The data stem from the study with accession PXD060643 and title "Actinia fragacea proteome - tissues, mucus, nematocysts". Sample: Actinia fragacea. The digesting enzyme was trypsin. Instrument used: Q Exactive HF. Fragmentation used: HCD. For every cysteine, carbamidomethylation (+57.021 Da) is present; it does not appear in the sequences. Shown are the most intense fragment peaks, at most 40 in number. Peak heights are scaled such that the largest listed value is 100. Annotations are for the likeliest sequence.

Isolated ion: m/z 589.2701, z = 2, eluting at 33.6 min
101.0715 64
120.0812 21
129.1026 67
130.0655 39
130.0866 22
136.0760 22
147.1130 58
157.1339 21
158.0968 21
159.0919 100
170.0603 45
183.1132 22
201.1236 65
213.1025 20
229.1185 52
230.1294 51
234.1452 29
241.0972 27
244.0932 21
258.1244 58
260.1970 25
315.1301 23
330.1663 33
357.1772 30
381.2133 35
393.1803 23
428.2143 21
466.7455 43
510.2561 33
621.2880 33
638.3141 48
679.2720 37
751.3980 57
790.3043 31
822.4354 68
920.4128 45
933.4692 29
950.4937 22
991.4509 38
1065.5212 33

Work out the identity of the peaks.
m/z 147.1130: y1 +K
m/z 393.1803: y3 +MD
m/z 679.2720: y6 +NGD
m/z 920.4128: y8 +LQ
m/z 991.4509: y9 +A
m/z 258.1244: b2 +WA
m/z 129.1026: y1-H2O
m/z 130.0866: y1-NH3
m/z 790.3043: y7-NH3
m/z 230.1294: a2
m/z 101.0715: imm(Q)
m/z 159.0919: imm(W)

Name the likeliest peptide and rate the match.
WALQNGDMDK - almost certain

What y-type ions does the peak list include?
y1, y3, y6, y8 and y9.

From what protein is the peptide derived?
Myotrophin-like (LOC116286781, A0A6P8GY91, Actinia tenebrosa), residues 7 to 16.

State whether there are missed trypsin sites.
None present.

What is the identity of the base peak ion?
You are looking at imm(W) at m/z 159.0919, which corresponds to the immonium ion of tryptophan.